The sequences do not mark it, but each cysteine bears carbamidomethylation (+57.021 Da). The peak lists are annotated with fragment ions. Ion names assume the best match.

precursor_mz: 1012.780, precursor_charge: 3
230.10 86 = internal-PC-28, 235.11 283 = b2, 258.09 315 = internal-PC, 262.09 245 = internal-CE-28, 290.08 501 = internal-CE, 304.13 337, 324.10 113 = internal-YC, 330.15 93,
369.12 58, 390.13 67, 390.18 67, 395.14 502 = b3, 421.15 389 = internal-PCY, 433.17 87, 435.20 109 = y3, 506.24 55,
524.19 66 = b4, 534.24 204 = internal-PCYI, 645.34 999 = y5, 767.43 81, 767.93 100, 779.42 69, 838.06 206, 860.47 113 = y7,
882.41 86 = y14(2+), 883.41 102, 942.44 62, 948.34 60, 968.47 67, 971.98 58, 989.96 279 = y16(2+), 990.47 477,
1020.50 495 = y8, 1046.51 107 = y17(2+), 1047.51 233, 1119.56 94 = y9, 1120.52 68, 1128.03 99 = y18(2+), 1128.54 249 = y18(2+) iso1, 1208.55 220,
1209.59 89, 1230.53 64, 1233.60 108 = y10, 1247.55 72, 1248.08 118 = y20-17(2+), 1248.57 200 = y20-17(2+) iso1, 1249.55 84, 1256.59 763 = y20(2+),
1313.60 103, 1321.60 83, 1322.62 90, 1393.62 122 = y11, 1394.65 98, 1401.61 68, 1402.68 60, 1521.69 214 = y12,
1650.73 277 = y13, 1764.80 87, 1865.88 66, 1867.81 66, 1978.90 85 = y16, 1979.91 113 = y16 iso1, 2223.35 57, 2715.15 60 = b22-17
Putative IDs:
1) AYCEPCYINTLEQCNVCSKPIMER with an M+1 precursor, probable, 85%
Chemical formula: C126H199N35O42S5
Calculated mass: 3034.3115 Da
Cleavages seen: 16 of 23
Protein's organism: Homo sapiens
Observed mass: 3035.318 Da (M+1 peak)
Order not shown by the fragments: A1-Y2, P5-C6, N9-T10, S18-K19, P20-I21, M22-R24

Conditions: The sample derives from Homo sapiens. Experimental condition: material: saphenous vein tissue; clinical group: normal saphenous vein; extract: 4 M guanidine hydrochloride extract. Protein cleavage by trypsin. These are HCD spectra.